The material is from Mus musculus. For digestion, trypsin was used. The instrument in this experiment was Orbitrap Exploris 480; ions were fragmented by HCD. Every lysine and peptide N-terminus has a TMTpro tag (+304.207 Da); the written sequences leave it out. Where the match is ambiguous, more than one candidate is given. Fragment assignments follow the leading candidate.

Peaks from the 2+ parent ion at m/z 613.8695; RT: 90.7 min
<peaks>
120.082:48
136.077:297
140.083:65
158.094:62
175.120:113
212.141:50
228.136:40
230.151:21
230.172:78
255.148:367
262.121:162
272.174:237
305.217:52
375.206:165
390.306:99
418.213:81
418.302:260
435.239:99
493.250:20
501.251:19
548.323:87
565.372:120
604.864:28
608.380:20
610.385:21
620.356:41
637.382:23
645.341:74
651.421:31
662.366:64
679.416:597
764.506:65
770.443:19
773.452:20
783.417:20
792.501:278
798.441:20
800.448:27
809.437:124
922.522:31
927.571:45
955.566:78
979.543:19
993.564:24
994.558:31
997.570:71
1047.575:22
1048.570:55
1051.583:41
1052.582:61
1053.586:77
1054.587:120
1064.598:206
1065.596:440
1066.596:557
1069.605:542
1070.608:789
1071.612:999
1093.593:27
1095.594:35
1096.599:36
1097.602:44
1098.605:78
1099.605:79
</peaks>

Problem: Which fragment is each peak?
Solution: b3 679.416, y2-NH3 255.148, imm(Y) 136.077, b4 792.501, b1 418.302, y2 272.174, internal-FNL 375.206, y6 809.437, b2 565.372, y1 175.120, y3 435.239, a1 390.306, y4 548.323, y3-NH3 418.213, b5 955.566, y5-NH3 645.341, a4 764.506, y5 662.366, y1-NH3 158.094, cleaved tag 305.217, imm(F) 120.082, a5 927.571, a3 651.421, precursor-H2O 2+ 604.864

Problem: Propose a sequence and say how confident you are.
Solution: IFNLYPR, very high

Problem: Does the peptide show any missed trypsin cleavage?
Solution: None were missed.

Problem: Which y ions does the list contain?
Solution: y1, y2, y3, y4, y5 and y6.

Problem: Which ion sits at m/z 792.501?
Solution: m/z 792.501 = b4; the first 4 residues (IFNL), charge 1+.